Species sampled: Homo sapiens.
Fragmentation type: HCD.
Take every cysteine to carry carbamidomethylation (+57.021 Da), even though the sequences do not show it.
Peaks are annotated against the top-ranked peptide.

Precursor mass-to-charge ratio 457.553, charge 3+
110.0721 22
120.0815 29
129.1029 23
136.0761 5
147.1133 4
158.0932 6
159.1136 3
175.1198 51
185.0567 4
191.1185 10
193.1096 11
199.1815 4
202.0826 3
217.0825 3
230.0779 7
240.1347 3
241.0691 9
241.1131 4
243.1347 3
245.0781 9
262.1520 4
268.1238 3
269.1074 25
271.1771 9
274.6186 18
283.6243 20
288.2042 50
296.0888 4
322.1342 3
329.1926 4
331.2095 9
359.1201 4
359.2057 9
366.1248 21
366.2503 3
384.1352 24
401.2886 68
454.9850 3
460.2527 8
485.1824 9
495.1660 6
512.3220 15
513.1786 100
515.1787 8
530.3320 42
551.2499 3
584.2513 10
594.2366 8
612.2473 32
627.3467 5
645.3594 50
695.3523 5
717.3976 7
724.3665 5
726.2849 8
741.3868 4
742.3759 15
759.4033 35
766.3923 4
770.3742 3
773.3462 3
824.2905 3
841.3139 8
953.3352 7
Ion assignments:
110.0721,imm H
158.0932,y1-17
175.1198,y1
202.0826,internal-ND-28
217.0825,internal-DE-28
230.0779,internal-ND
241.1131,a2
243.1347,internal-EL
245.0781,internal-DE
269.1074,b2
271.1771,y2-17
288.2042,y2
359.1201,internal-NDE
366.1248,b3-18
384.1352,b3
401.2886,y3
485.1824,a4
495.1660,b4-18
512.3220,y4-18
513.1786,b4
530.3320,y4
584.2513,a5
594.2366,b5-18
612.2473,b5
627.3467,y5-18
645.3594,y5
726.2849,b6
741.3868,y6-18
742.3759,y6-17
759.4033,y6
824.2905,b7-17
841.3139,b7
953.3352,b8-17
Shortlist:
1) HMDEVNDELIR, near certain
PTMs: none
Theoretical neutral mass: 1369.6296 Da
Matched intensity: 74%
Source protein: Epidermal growth factor receptor kinase substrate 8-like protein 2 (EPS8L2, Q9H6S3)
Location: 589-599
Protein's organism: Homo sapiens
Neutral mass: 1369.637 Da
Residues whose order the peaks leave open: H1-M2